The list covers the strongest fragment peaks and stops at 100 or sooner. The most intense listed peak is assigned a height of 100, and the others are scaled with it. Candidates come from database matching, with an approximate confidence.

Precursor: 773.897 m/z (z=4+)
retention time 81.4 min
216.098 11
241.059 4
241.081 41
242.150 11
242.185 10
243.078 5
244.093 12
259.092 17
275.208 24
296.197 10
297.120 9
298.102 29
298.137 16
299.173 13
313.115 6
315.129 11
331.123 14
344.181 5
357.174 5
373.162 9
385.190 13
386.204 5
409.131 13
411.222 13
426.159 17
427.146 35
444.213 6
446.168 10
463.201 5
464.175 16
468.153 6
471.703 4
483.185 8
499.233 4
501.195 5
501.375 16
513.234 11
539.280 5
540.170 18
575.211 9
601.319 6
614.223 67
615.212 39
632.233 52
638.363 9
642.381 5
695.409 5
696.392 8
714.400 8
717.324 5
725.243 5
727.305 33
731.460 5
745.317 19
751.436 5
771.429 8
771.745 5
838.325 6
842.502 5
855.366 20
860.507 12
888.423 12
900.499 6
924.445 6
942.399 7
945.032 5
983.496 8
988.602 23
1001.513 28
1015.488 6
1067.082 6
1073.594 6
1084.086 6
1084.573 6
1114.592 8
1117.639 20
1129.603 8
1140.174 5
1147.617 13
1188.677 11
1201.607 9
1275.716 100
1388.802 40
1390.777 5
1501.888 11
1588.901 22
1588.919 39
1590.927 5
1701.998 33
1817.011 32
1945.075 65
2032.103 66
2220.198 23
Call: QGEEMGIQSTSGADLSLISAEKETELLKK (confidence 0.99)
Elemental formula: C130H222N34O50S | Theoretical neutral mass: 3091.5595 Da | Explained intensity: 72% | Bonds covered: 21 of 28 | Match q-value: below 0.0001 | Source protein: Arginine--tRNA ligase (argS, A0A0B6AMU3) | Measured neutral mass: 3091.559 Da
Assignments: {"216.098": "internal QS", "241.081": "internal EE-H2O", "242.150": "internal IQ", "242.185": "internal LK", "244.093": "internal GAD", "259.092": "internal EE", "275.208": "y2", "297.120": "b3-H2O", "298.102": "b3-NH3", "299.173": "internal GIQ", "315.129": "b3", "331.123": "internal SGAD", "344.181": "internal TEL", "357.174": "internal GADL", "386.204": "internal GIQS", "426.159": "b4-H2O", "427.146": "b4-NH3", "501.375": "y4", "575.211": "b5", "614.223": "b6-H2O", "615.212": "b6-NH3", "632.233": "b6", "638.363": "y11²⁺", "717.324": "a7", "727.305": "b7-H2O", "731.460": "y6", "745.317": "b7", "751.436": "y13²⁺", "842.502": "y7-H2O", "855.366": "b8-H2O", "860.507": "y7", "900.499": "y16-NH3²⁺", "942.399": "b9-H2O", "988.602": "y8", "1067.082": "y20²⁺", "1117.639": "y9", "1188.677": "y10", "1275.716": "y11", "1388.802": "y12", "1501.888": "y13", "1588.919": "y14", "1701.998": "y15", "1817.011": "y16", "1945.075": "y18", "2032.103": "y19", "2220.198": "y21"}

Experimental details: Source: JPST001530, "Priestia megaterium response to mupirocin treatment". Sample species: Priestia megaterium NBRC 15308 = ATCC 14581. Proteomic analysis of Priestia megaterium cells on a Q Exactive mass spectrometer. Recorded for this sample: strain: NBRC 15308 (ATCC 14581). Enzyme: trypsin. Measurements were performed with Q Exactive as the instrument.